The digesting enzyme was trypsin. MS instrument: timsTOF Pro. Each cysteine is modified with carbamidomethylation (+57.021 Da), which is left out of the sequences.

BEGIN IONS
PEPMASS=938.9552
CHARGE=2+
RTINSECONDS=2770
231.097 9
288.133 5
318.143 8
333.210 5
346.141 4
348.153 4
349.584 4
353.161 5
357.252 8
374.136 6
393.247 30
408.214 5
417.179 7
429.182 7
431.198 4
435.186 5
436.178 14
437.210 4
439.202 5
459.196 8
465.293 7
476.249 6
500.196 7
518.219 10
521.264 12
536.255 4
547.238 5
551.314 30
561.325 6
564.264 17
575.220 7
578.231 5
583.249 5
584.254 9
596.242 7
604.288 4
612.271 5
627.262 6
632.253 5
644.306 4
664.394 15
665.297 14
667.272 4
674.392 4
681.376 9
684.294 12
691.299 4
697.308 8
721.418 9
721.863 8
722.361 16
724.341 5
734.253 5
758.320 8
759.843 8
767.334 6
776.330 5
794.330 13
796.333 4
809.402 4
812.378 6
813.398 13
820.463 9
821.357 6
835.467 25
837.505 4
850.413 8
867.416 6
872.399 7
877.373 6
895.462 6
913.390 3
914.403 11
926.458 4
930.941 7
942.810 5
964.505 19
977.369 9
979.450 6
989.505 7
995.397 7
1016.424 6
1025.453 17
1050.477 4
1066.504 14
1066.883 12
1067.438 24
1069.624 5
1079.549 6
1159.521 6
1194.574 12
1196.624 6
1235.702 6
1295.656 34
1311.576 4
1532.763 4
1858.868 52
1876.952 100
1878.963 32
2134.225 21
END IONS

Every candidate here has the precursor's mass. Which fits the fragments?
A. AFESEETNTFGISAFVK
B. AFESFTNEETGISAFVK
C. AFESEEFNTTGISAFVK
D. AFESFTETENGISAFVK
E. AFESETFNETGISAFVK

The answer is AFESFTETENGISAFVK, option D. Matches (b and y ions) = 8 for A, 8 for B, 7 for C, 11 for D and 7 for E.

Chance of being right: 0.99
Peak labels: {"1295.656": "y(12)", "551.314": "y(5)", "393.247": "y(3)", "835.467": "y(8)", "964.505": "y(9)", "664.394": "y(6)", "665.297": "b(6)-H2O", "794.330": "b(7)-H2O", "721.418": "y(7)", "721.863": "y(13)²⁺", "417.179": "b(4)-H2O", "435.186": "b(4)", "348.153": "b(3)", "913.390": "b(8)"}